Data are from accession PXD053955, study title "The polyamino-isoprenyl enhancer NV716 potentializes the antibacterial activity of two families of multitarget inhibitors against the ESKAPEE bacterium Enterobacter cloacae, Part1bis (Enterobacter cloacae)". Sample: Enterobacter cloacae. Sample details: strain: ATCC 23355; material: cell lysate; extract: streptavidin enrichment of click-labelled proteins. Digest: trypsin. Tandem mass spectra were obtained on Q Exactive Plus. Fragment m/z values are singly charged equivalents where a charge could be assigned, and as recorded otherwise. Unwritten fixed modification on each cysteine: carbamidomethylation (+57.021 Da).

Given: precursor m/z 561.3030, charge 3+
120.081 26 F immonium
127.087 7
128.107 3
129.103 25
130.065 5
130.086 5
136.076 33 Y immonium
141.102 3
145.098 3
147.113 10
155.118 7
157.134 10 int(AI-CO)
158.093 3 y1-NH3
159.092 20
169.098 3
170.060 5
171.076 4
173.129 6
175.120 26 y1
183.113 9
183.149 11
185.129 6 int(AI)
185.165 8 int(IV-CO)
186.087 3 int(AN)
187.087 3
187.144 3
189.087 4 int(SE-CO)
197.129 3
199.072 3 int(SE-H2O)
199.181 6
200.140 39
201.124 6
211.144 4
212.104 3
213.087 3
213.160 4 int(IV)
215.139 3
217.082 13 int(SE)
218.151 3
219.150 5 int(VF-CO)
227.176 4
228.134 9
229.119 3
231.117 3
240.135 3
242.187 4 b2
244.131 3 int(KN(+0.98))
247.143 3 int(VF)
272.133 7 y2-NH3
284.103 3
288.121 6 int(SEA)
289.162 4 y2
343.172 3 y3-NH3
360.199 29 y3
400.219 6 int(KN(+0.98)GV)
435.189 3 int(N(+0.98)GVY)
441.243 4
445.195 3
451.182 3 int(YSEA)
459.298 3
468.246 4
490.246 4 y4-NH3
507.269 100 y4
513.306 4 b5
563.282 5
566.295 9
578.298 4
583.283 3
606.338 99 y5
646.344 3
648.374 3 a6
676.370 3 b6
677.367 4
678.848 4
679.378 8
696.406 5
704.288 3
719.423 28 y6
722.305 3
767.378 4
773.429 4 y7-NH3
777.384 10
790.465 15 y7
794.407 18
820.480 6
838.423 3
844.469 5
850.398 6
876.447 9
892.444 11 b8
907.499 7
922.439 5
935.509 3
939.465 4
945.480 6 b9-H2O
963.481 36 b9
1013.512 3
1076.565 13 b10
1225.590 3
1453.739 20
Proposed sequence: LKN(+0.98)GVYSEAIVFANR
Chance of being right: 0.95
Formula: C76H120N20O23 | Monoisotopic mass: 1680.8835 Da | Precursor error: +2.2 ppm | Explained intensity: 58% | Backbone bonds with an ion: 10 of 14 | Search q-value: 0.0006 | Organism: Enterobacter cloacae | Order not shown by the fragments: L1-K2, N3-V5, S7-E8